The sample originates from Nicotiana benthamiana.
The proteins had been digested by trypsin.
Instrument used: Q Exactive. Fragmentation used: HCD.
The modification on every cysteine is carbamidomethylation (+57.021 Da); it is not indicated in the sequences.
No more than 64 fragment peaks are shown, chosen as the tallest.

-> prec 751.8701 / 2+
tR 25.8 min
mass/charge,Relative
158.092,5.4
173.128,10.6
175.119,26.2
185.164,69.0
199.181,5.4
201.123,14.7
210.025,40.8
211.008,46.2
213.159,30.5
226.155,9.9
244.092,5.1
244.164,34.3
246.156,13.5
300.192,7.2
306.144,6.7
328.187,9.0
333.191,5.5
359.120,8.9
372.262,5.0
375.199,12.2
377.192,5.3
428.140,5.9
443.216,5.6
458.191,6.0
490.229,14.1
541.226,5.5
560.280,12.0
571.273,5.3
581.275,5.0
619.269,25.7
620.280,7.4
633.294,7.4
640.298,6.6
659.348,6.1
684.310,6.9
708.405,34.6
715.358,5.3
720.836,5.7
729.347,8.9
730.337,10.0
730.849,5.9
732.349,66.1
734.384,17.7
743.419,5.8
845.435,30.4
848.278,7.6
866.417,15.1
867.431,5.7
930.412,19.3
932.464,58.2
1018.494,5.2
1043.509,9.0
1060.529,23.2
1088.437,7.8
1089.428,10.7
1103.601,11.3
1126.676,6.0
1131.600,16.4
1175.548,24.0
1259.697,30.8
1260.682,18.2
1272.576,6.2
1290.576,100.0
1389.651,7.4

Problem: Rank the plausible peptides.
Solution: IVDDQSILEDEAR - 0.99

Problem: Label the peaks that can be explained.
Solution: 158.092 y1-17 | 173.128 int SI-28 | 175.119 y1 | 185.164 a2 | 201.123 int SI | 213.159 b2 | 244.092 int DQ | 246.156 y2 | 300.192 a3 | 328.187 b3 | 359.120 int DDQ | 375.199 y3 | 443.216 b4 | 458.191 int VDDQ | 490.229 y4 | 571.273 b5 | 619.269 y5 | 640.298 b6-18 | 732.349 y6 | 845.435 y7 | 932.464 y8 | 1043.509 y9-17 | 1060.529 y9 | 1175.548 y10 | 1272.576 y11-18 | 1290.576 y11 | 1389.651 y12

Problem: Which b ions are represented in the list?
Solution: b2, b3, b4 and b5.

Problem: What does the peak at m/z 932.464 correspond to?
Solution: m/z 932.464 corresponds to y8, i.e. the last 8 residues (SILEDEAR), charge 1+.

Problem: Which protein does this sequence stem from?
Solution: fructokinase (LOC104235420, A0A1U7XLW1, Nicotiana sylvestris), residues 276 to 288; the same sequence is also encoded elsewhere (other genes: 3).

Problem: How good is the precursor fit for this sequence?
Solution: The error is -0.2 ppm, given a calculated m/z of 751.8703.